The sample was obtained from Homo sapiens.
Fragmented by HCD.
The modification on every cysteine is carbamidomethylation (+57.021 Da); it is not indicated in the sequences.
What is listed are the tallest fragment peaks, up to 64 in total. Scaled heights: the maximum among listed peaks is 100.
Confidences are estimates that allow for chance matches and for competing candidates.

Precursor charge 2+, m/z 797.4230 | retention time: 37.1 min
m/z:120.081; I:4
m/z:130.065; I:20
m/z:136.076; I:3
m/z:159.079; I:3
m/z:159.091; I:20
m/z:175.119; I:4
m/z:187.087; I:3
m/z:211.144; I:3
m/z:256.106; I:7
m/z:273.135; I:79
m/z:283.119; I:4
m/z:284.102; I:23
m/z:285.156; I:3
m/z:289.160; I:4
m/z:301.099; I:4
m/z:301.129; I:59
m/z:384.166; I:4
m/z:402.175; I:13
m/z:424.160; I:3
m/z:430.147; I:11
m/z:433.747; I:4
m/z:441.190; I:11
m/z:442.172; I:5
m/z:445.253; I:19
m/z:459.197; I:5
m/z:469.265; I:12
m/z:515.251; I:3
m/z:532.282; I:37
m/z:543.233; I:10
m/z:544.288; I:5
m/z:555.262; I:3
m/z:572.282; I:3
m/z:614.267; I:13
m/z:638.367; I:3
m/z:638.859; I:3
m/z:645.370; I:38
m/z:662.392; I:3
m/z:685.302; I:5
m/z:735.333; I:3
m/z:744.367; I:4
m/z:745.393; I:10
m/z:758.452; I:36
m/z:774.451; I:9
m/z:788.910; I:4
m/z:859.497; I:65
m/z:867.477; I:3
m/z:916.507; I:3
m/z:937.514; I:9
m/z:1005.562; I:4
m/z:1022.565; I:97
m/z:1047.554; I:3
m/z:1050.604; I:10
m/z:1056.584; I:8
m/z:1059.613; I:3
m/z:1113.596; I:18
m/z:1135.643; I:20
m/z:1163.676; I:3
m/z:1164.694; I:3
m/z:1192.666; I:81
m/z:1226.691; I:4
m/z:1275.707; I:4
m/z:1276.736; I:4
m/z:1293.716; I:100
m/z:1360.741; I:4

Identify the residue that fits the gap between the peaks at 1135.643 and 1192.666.
A residue mass of 57.021, that of glycine (G), matches the observed gap of 57.023.

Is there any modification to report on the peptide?
Nope.

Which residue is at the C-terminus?
R, that is, arginine.

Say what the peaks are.
- y1, 175.119
- y2, 289.160
- y4, 445.253
- y5, 532.282
- y6, 645.370
- y7, 758.452
- y8, 859.497
- y9, 1022.565
- y10, 1135.643
- y11, 1192.666
- y12, 1293.716
- b2, 301.129
- b3, 402.175
- b4, 459.197
- b5, 572.282
- y5-NH3, 515.251
- y12-H2O, 1275.707
- b2-H2O, 283.119
- b2-NH3, 284.102
- b3-H2O, 384.166
- b4-H2O, 441.190
- b4-NH3, 442.172
- b5-NH3, 555.262
- a2, 273.135
- a5, 544.288
- p-NH3²⁺, 788.910
- Y immonium, 136.076
- W immonium, 159.091

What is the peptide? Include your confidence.
NWTGLYTLLSGVNR 99%

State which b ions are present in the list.
b2, b3, b4 and b5.